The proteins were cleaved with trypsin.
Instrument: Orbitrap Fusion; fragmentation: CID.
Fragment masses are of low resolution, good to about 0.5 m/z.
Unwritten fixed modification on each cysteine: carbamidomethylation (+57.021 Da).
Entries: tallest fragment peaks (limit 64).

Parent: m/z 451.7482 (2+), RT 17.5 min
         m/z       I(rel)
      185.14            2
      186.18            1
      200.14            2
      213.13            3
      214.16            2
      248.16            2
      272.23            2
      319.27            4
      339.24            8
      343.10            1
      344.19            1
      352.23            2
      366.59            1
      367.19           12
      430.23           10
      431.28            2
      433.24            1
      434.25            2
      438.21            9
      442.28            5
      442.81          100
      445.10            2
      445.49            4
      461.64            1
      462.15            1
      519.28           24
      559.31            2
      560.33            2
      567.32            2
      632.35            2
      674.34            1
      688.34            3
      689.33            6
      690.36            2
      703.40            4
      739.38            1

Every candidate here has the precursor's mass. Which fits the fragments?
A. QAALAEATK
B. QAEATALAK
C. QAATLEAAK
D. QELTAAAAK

QAALAEATK, listed as A.

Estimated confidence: 0.99
Interpreted peaks: 200.14 -> b2; 248.16 -> y2; 319.27 -> y3; 352.23 -> y7(2+); 367.19 -> b4-NH3; 430.23 -> y4-H2O; 438.21 -> b5-NH3; 442.81 -> parent-H2O(2+); 519.28 -> y5; 632.35 -> y6; 703.40 -> y7